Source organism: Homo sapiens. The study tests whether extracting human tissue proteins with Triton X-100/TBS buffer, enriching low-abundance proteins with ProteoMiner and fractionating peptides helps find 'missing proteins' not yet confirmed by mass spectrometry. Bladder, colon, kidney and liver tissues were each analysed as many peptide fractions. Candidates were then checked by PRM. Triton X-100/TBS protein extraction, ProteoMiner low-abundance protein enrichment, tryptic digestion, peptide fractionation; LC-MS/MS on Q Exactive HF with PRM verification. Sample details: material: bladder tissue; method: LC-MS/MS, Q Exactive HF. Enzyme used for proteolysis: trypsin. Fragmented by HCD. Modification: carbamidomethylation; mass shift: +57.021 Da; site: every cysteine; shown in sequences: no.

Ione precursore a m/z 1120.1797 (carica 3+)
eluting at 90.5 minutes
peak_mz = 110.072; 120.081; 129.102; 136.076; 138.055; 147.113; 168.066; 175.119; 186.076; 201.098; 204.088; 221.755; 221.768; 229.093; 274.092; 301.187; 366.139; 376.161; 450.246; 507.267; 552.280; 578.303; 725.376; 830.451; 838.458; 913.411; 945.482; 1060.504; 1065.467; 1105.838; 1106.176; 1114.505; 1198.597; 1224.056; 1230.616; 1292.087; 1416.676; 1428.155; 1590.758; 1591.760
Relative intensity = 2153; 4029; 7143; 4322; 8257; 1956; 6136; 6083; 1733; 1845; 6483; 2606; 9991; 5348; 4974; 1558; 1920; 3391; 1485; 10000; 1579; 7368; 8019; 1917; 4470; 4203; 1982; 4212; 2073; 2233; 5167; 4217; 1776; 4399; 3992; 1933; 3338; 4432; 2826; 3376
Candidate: [Carbamyl]-GGAFEGTLHGPFGHGYGEGAGEGIDDAEWVVAR
ID confidence: 0.90
Calculated mass: 3357.5075 Da | Precursor mass error: +2.9 ppm | Share of listed intensity explained: 32% | From protein: EH domain-containing protein 3 (EHD3, Q9NZN3) | Organism: Homo sapiens | Measured neutral mass: 3357.517 Da
Peak annotations: 175.119 = y1; 229.093 = b3; 136.076 = imm Y; 1114.505 = prec-NH3 3+; 1060.504 = y9; 913.411 = b9; 120.081 = imm F; 1230.616 = y11; 376.161 = b4; 1416.676 = y13; 110.072 = imm H; 945.482 = y8; 1292.087 = y25 2+; 830.451 = y7; 201.098 = a3